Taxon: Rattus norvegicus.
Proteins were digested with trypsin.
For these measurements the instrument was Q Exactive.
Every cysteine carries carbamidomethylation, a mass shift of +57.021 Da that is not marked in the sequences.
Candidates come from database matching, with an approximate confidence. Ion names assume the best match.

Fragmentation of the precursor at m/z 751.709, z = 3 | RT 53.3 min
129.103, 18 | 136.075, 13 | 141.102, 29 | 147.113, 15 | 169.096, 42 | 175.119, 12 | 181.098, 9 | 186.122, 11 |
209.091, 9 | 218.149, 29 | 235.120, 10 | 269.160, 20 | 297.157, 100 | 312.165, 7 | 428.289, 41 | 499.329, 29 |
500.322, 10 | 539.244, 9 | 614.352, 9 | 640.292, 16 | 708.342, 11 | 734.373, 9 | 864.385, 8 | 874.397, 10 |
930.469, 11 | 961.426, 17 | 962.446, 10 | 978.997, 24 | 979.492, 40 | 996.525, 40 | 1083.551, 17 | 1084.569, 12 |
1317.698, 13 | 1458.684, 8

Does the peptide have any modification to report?
No, none to report.

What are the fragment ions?
m/z 147.113: y1+ +K
m/z 218.149: y2+ +A
m/z 428.289: y4+ +PI
m/z 499.329: y5+ +A
m/z 614.352: y6+ +D
m/z 996.525: y10+
m/z 1083.551: y11+ +S
m/z 1317.698: y13+ +PH
m/z 930.469: y19++
m/z 978.997: y20++ +P
m/z 169.096: b2+ +PA
m/z 297.157: b3+ +Q
m/z 129.103: y1-H2O+
m/z 979.492: y10-NH3+
m/z 141.102: a2+
m/z 269.160: a3+
m/z 235.120: int. PH
m/z 539.244: int. PPSAGE

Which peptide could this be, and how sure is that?
PAQPPSAGETPHSPGVEDAPIAK [almost certain]

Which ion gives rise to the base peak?
m/z 297.157 corresponds to b3+, i.e. the first 3 residues (PAQ), charge 1+.